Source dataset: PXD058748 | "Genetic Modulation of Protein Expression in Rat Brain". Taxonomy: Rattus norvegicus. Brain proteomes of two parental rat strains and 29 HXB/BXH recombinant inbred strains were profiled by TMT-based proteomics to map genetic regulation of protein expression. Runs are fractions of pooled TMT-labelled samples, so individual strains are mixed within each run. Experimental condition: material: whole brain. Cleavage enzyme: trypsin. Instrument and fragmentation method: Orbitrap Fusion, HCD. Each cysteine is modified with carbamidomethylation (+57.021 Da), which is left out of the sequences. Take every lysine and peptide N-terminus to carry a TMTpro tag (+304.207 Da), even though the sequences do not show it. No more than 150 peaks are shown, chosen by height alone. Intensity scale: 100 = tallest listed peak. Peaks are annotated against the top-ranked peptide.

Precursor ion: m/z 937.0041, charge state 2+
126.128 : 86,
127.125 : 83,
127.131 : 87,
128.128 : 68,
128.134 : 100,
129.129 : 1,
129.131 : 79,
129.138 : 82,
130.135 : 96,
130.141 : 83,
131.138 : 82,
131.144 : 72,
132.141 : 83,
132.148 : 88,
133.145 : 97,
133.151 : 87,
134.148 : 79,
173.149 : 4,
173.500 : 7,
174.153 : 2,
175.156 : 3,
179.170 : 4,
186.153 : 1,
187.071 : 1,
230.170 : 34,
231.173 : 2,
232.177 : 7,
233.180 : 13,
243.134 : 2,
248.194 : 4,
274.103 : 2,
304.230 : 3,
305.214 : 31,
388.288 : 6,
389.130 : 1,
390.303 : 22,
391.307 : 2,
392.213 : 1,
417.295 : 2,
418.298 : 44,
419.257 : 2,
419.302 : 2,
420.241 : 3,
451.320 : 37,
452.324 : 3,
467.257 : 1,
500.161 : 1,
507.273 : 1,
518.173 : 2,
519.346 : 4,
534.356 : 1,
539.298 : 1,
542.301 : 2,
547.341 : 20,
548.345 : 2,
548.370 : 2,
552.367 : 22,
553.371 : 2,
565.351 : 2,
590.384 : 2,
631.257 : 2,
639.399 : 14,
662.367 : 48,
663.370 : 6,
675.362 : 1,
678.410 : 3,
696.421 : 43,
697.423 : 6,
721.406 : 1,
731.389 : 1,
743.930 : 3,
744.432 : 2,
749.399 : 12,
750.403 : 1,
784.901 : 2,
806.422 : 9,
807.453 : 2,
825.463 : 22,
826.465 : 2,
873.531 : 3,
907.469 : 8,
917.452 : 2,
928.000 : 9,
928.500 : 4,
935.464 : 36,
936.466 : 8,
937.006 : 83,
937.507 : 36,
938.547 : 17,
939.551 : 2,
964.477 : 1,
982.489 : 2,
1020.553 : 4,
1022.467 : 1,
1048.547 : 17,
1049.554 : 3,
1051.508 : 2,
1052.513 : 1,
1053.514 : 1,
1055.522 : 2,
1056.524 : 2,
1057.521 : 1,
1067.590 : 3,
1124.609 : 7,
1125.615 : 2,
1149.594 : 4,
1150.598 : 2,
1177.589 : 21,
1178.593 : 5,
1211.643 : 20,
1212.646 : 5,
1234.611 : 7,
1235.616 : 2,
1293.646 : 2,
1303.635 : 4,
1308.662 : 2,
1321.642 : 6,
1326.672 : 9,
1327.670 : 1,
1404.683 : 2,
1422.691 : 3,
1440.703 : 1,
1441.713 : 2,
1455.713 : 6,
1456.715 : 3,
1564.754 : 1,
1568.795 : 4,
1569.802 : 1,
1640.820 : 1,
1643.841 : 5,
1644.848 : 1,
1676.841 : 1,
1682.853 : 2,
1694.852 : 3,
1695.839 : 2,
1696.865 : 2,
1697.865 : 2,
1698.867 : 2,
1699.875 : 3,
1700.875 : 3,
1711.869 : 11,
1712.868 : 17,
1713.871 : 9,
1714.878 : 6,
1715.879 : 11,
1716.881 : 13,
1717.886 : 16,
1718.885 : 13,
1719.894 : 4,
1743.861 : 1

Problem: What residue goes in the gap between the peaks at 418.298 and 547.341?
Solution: The spacing of 129.043 matches glutamate (E), whose residue mass is 129.043.

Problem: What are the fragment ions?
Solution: y1 (451.320) | y2 (552.367) | y3 (639.399) | y4 (696.421) | y5 (825.463) | y7 (1067.590) | y8 (1124.609) | y9 (1211.643) | y10 (1326.672) | y11 (1455.713) | b1 (418.298) | b2 (547.341) | b3 (662.367) | b4 (749.399) | b5 (806.422) | b7 (1048.547) | b8 (1177.589) | b9 (1234.611) | b10 (1321.642) | b11 (1422.691) | y2-H2O (534.356) | y4-H2O (678.410) | y5-H2O (807.453) | y10-H2O (1308.662) | b4-H2O (731.389) | b6-H2O (917.452) | b10-H2O (1303.635) | b11-H2O (1404.683) | a1 (390.303) | a2 (519.346) | a4 (721.406) | a7 (1020.553) | a8 (1149.594) | a10 (1293.646) | precursor-H2O²⁺ (928.000) | precursor²⁺ (937.006) | internal GE (187.071) | internal EL (243.134) | internal SGE (274.103) | internal EDSG (389.130) | intact tag (305.214) | reporter (126.128) | reporter (127.125) | reporter (127.131) | reporter (128.128) | reporter (128.134) | reporter (129.129) | reporter (129.131) | reporter (129.138) | reporter (130.135) | reporter (130.141) | reporter (131.138) | reporter (131.144) | reporter (132.141) | reporter (132.148) | reporter (133.145) | reporter (133.151) | reporter (134.148) | a1 M+1 (391.307) | b1 M+1 (419.302) | y1 M+1 (452.324) | b2 M+1 (548.345) | y2 M+1 (553.371) | b3 M+1 (663.370) | y4 M+1 (697.423) | b4 M+1 (750.403) | y5 M+1 (826.465) | precursor-H2O²⁺ M+1 (928.500) | precursor²⁺ M+1 (937.507) | b7 M+1 (1049.554) | y8 M+1 (1125.615) | a8 M+1 (1150.598) | b8 M+1 (1178.593) | y9 M+1 (1212.646) | b9 M+1 (1235.616) | y10 M+1 (1327.670) | y11 M+1 (1456.715)

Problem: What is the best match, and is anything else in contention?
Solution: LEDSGELEGSTK
Confidence in the match: 99%
Close rivals: none in contention

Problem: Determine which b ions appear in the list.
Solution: b1, b2, b3, b4, b5, b7, b8, b9, b10 and b11.